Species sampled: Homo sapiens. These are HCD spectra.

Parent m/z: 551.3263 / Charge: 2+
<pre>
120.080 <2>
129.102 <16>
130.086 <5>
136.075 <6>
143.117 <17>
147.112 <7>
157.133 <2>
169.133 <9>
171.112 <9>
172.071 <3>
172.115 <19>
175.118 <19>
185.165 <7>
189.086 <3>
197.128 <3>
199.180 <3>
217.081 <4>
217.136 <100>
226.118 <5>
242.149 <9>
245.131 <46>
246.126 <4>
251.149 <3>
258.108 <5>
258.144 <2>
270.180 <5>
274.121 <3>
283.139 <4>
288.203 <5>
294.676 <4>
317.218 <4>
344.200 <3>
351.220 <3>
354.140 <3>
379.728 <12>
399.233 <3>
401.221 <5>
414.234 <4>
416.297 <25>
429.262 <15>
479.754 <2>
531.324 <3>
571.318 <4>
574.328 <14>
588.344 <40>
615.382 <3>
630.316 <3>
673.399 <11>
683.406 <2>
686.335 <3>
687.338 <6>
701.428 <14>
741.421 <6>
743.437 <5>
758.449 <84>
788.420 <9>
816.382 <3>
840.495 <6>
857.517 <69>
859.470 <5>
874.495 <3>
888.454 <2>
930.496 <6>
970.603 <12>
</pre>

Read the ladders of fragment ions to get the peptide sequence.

Given a precursor m/z of 551.3263 and a charge of 2+, the neutral mass equals 1100.638 Da.

The y ions, taken from the C-terminus, build up from water plus a proton (19.018):
y1 175.118: +156.100 = R
y2 288.203: +113.085 = L/I
y3 416.297: +128.094 = K
y4 531.324: +115.027 = D
y5 588.344: +57.020 = G
y6 701.428: +113.084 = L/I
y7 758.449: +57.021 = G
y8 857.517: +99.068 = V
y9 970.603: +113.086 = L/I
The whole peptide (MH+) lies 131.04 above the last y ion, matching M

b series, reading in from the N-terminus, initial value a proton (1.007):
b2 245.131: +244.124 = possibly F + P, or L/I + M (order not shown)
b3 344.200: +99.069 = V
b4 401.221: +57.021 = G

The sequence assigned to this spectrum is MLVGIGDKIR, and its computed mass is 1100.638 Da. The ladders do not distinguish L from I.

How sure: 0.99
What each peak is:
143.117 GI-CO internal
171.112 GI internal
175.118 y1
217.136 a2
245.131 b2
270.180 LVG internal
288.203 y2
294.676 y5 2+
344.200 b3
351.220 y6 2+
379.728 y7 2+
401.221 b4
414.234 IGDK internal
416.297 y3
429.262 y8 2+
531.324 y4
588.344 y5
701.428 y6
741.421 y7-NH3
758.449 y7
840.495 y8-NH3
857.517 y8
970.603 y9